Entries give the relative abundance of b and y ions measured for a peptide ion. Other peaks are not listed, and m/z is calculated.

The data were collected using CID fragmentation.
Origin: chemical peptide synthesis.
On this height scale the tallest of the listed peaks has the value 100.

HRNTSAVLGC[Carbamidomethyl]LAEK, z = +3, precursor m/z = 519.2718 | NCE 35
- 147.113 0.60% = y1
- 174.100 0.40% = y3++
- 255.133 0.30% = b4++
- 276.155 4.76% = y2
- 294.167 1.01% = b2
- 298.649 6.50% = b5++
- 310.657 1.45% = y5++
- 334.167 24.55% = b6++
- 339.168 2.55% = y6++
- 347.193 4.38% = y3
- 383.701 89.40% = b7++
- 395.710 36.50% = y7++
- 408.210 5.95% = b3
- 440.243 100.00% = b8++
- 445.244 20.12% = y8++
- 460.277 4.00% = y4
- 468.754 14.64% = b9++
- 480.763 3.69% = y9++
- 509.258 3.37% = b4
- 524.279 0.66% = y10++
- 548.769 3.88% = b10++
- 574.803 1.02% = y11++
- 596.290 2.19% = b5
- 605.311 6.11% = b11++
- 620.307 9.66% = y5
- 631.824 2.65% = y12++
- 640.830 13.77% = b12++
- 667.327 18.30% = b6
- 677.329 99.22% = y6
- 705.351 11.21% = b13++
- 766.395 26.44% = b7
- 790.413 42.02% = y7
- 879.480 1.26% = b8
- 889.481 10.49% = y8
- 936.501 0.49% = b9
- 960.518 1.59% = y9
- 1096.532 0.09% = b10

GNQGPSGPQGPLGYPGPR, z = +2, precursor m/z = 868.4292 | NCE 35
- 272.172 1.33% = y2
- 300.130 1.97% = b3
- 329.193 4.14% = y3
- 357.152 5.10% = b4
- 426.246 97.27% = y4
- 454.204 0.67% = b5
- 457.248 2.01% = y9++
- 521.277 20.54% = y10++
- 541.237 2.89% = b6
- 569.804 7.43% = y11++
- 589.309 27.29% = y5
- 598.258 11.07% = b7
- 598.315 11.07% = y12++
- 646.331 49.78% = y6
- 690.357 75.05% = y14++
- 695.311 3.74% = b8
- 718.868 100.00% = y15++
- 759.415 3.11% = y7
- 782.897 51.86% = y16++
- 823.369 26.20% = b9
- 839.918 3.90% = y17++
- 856.468 33.25% = y8
- 880.391 1.83% = b10
- 913.489 74.32% = y9
- 977.444 1.46% = b11
- 1041.548 5.91% = y10
- 1090.528 9.13% = b12
- 1138.600 63.33% = y11
- 1147.549 5.95% = b13
- 1195.622 46.46% = y12
- 1282.654 7.76% = y13
- 1310.612 34.57% = b14
- 1379.707 16.78% = y14
- 1407.665 1.08% = b15
- 1436.728 7.46% = y15
- 1464.687 2.39% = b16
- 1561.739 1.29% = b17
- 1564.787 0.21% = y16

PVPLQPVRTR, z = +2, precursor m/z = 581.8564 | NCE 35
- 175.119 7.32% = y1
- 197.128 3.86% = b2
- 276.167 15.00% = y2
- 294.181 2.68% = b3
- 314.698 0.72% = y5++
- 378.727 3.69% = y6++
- 407.265 2.14% = b4
- 432.268 2.16% = y3
- 435.269 4.19% = y7++
- 444.277 1.45% = b8++
- 483.796 100.00% = y8++
- 531.336 7.24% = y4
- 533.330 9.46% = y9++
- 535.324 4.65% = b5
- 628.389 15.76% = y5
- 632.377 1.67% = b6
- 731.445 3.27% = b7
- 756.448 5.32% = y6
- 869.532 3.78% = y7
- 887.546 11.87% = b8
- 966.584 6.95% = y8
- 988.594 10.49% = b9
- 1065.653 0.41% = y9

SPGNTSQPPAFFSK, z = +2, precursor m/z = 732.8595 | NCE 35
- 234.145 3.20% = y2
- 242.114 1.02% = b3
- 356.156 3.01% = b4
- 381.213 5.33% = y3
- 457.204 4.99% = b5
- 461.245 0.69% = y8++
- 528.282 9.33% = y4
- 544.236 2.13% = b6
- 555.285 0.40% = y10++
- 599.319 1.59% = y5
- 612.306 0.34% = y11++
- 640.817 1.48% = y12++
- 672.295 19.68% = b7
- 689.344 8.95% = y13++
- 696.372 6.29% = y6
- 769.348 1.66% = b8
- 793.424 100.00% = y7
- 866.400 0.37% = b9
- 921.483 5.80% = y8
- 937.437 3.23% = b10
- 1008.515 14.84% = y9
- 1084.506 4.63% = b11
- 1109.563 8.45% = y10
- 1223.605 2.10% = y11
- 1231.574 3.04% = b12
- 1280.627 2.41% = y12
- 1318.606 1.43% = b13
- 1377.680 0.06% = y13

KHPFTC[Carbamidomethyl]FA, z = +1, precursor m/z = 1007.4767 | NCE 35
- 363.214 0.46% = b3
- 397.154 3.08% = y3
- 498.202 3.78% = y4
- 510.282 3.63% = b4
- 611.330 4.09% = b5
- 645.270 3.68% = y5
- 742.323 100.00% = y6
- 771.361 9.16% = b6
- 879.382 23.95% = y7
- 918.429 20.45% = b7